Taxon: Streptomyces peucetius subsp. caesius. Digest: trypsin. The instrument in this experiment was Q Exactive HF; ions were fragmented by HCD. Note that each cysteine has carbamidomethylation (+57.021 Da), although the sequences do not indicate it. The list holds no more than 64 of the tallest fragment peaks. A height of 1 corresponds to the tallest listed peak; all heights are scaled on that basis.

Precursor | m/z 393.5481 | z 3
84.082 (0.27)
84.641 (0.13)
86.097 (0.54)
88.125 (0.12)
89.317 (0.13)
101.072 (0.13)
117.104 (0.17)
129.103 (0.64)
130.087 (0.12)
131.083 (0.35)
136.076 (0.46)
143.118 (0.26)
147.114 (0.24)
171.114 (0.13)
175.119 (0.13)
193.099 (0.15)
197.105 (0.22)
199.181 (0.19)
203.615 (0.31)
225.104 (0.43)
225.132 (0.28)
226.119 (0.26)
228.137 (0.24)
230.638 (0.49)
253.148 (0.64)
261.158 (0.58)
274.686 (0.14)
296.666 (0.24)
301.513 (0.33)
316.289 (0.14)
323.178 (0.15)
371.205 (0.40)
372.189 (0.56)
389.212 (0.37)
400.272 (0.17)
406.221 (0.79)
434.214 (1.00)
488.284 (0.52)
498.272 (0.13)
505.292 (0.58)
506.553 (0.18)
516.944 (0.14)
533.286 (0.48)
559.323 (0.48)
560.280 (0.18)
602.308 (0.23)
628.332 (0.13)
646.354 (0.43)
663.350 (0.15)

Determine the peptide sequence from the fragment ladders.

The precursor sits at m/z 393.5481 with charge 3+, so the neutral mass is 1177.622 Da.

Series: y; read from: C-terminus; start: water plus a proton (19.018):
y1 147.114: +128.096 = K
y2 261.158: +114.044 = N
y3 389.212: +128.054 = Q
y4 488.284: +99.072 = V
y5 559.323: +71.039 = A
y6 646.354: +87.031 = S
Step from the last y ion to MH+: 532.28 = a gap that this step does not resolve

From a start of one proton (1.007), the b ions read from the N-terminal end:
b? 434.214: +433.207 = a gap that this step does not resolve
b? 533.286: +99.072 = V

From these steps alone: [gap 433.207]VSAVQNK.

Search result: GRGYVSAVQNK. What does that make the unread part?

433.207: GRGY, 433.207 by calculation
Peptide mass: 1177.620 Da (calculated).

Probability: 99%
Peak assignments: 84.082 -> imm(K-NH3); 101.072 -> imm(Q); 129.103 -> y1-H2O; 130.087 -> y1-NH3; 131.083 -> y2^2; 136.076 -> imm(Y); 147.114 -> y1; 197.105 -> b2-NH3; 261.158 -> y2; 371.205 -> y3-H2O; 372.189 -> y3-NH3; 389.212 -> y3; 406.221 -> a4; 434.214 -> b4; 488.284 -> y4; 505.292 -> a5; 533.286 -> b5; 559.323 -> y5; 602.308 -> b6-H2O; 628.332 -> y6-H2O; 646.354 -> y6